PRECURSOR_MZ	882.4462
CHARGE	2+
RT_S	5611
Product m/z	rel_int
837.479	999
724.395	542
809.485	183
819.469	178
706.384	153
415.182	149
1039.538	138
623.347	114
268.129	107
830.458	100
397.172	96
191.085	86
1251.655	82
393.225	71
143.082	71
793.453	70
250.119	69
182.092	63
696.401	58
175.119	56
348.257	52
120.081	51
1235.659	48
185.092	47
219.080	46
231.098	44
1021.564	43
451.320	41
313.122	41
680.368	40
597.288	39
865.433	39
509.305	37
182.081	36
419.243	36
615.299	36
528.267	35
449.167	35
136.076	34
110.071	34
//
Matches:
  (tmtpro)-GFNTLPSTEISMY | near certain, 99%
Formula: C73[13C]7H123N15[15N]2O25S
Explained intensity: 71%
Cleavages seen: 8 of 12
Protein: Voltage-dependent calcium channel gamma-2 subunit (Cacng2, Q71RJ2)
Residues: 259-271
Organism: Rattus norvegicus
Measured neutral mass: 1762.878 Da
Termini: one end was not made by the enzyme
Order not shown by the fragments: G1-F2, P6-S7, T8-E9, I10-S11
Peak labels:
imm(F): 120.081
imm(Y): 136.076
y1: 182.081
int(PS): 185.092
int(SM-CO): 191.085
int(SM): 219.080
int(TE): 231.098
y2: 313.122
int(PSTE): 415.182
b2: 509.305
int(PSTEI): 528.267
int(PSTEIS): 615.299
b3: 623.347
a4: 696.401
b4-H2O: 706.384
b4: 724.395
a5: 809.485
b5-H2O: 819.469
b5: 837.479
b7: 1021.564
b9: 1251.655

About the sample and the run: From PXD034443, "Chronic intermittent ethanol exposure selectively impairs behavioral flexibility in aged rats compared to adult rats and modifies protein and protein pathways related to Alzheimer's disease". The sample was taken from Rattus norvegicus. Recorded for this sample: material: hippocampus; time: aged (70 weeks old at start); tmt mix: ethanol gavage and water gavage rats; fraction: 3. The protease here was trypsin. The instrument was Q Exactive HF.